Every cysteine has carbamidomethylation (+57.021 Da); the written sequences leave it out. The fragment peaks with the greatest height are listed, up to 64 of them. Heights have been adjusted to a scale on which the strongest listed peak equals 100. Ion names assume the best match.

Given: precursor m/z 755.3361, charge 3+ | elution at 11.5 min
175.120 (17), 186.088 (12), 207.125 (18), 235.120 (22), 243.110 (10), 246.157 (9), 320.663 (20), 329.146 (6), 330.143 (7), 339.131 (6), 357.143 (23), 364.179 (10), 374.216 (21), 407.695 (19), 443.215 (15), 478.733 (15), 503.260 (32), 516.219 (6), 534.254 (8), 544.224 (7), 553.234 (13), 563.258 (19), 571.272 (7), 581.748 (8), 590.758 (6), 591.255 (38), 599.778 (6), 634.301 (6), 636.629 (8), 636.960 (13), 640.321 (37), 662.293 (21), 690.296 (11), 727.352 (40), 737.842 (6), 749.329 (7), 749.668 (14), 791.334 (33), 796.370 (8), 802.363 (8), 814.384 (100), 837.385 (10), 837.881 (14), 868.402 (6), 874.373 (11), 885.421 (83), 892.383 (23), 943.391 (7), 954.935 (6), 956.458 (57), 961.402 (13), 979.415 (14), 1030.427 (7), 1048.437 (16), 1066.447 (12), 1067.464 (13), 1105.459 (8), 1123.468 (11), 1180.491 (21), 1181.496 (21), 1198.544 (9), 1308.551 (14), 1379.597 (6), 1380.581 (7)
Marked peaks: 175.12 y1, 246.16 y2, 374.22 y3, 503.26 y4, 640.32 y5, 320.66 y5^2+, 727.35 y6, 364.18 y6^2+, 814.38 y7, 407.70 y7^2+, 885.42 y8, 443.22 y8^2+, 956.46 y9, 478.73 y9^2+, 571.27 y11^2+, 599.78 y12^2+, 837.39 y17^2+, 357.14 b4, 591.26 b6, 662.29 b7, 791.33 b8, 892.38 b9, 979.42 b10, 1066.45 b11, 1123.47 b12, 1180.49 b13, 1308.55 b14, 1379.60 b15, 690.30 b15^2+, 796.37 y7-H2O, 868.40 y8-NH3, 534.25 y10-NH3^2+, 634.30 y13-H2O^2+, 339.13 b4-H2O, 874.37 b9-H2O, 961.40 b10-H2O, 1048.44 b11-H2O, 1105.46 b12-H2O, 553.23 b12-H2O^2+, 581.75 b13-H2O^2+, 329.15 a4, 563.26 a6, 749.33 p-H2O^3+, 749.67 p-NH3^3+, 186.09 GQ internal, 207.13 PH-CO internal, 235.12 PH internal, 243.11 GGQ internal, 330.14 SGGQ internal, 837.88 y17^2+ isotope, 1181.50 b13 isotope
Match: [-17.0265]-QSGTPHAETSSGGQAASSHEQAR
Certainty: near certain
Modified residues: cyclisation to pyroglutamate on the N-terminus; Formula: C89H138N32O38; Backbone bonds with an ion: 18 of 22; From protein: Filaggrin (FLG, P20930); Residues: 1004-1026; Organism: Homo sapiens; Order not fixed by the main ion series: Q1-T4, P5-H6

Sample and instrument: Derived from Homo sapiens. The sample: run type: pooled QC. Protein digestion was performed with trypsin. Fragmentation: HCD; instrument: Q Exactive Plus.